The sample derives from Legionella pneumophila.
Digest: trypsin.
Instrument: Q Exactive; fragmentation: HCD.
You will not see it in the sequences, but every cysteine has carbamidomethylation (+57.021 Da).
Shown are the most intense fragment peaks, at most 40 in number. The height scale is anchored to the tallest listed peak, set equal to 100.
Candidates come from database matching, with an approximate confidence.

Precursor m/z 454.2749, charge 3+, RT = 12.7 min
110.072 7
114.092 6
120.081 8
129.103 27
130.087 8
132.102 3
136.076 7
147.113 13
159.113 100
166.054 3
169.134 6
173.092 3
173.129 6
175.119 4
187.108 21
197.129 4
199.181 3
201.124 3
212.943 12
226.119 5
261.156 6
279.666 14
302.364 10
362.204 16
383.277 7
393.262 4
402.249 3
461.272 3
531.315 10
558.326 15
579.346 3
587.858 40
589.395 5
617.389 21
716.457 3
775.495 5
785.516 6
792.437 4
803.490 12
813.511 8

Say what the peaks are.
* 147.11 = y1
* 261.16 = y2
* 362.20 = y3
* 461.27 = y4
* 558.33 = y5
* 279.67 = y5^2
* 792.44 = y7
* 531.32 = y9^2
* 587.86 = y10^2
* 187.11 = b2
* 803.49 = b7
* 402.25 = b7^2
* 129.10 = y1-18
* 130.09 = y1-17
* 173.09 = y3-17^2
* 579.35 = y10-17^2
* 159.11 = a2
* 775.50 = a7
* 169.13 = int(PV-28)
* 173.13 = int(VT-28)
* 197.13 = int(PV)
* 201.12 = int(VT)
* 383.28 = int(IIR)
* 110.07 = H immonium

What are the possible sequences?
SVIIRPHPVTNK - very strong

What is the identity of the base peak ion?
At m/z 159.113 the ion is a2, which denotes the first 2 residues (SV), charge 1+, minus CO.

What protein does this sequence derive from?
Uncharacterized protein (C3928_04570, A0A2S6F1K2), residues 407 to 418 (other genes whose proteins hold it: 2).

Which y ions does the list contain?
y1, y2, y3, y4, y5, y7, y9 and y10.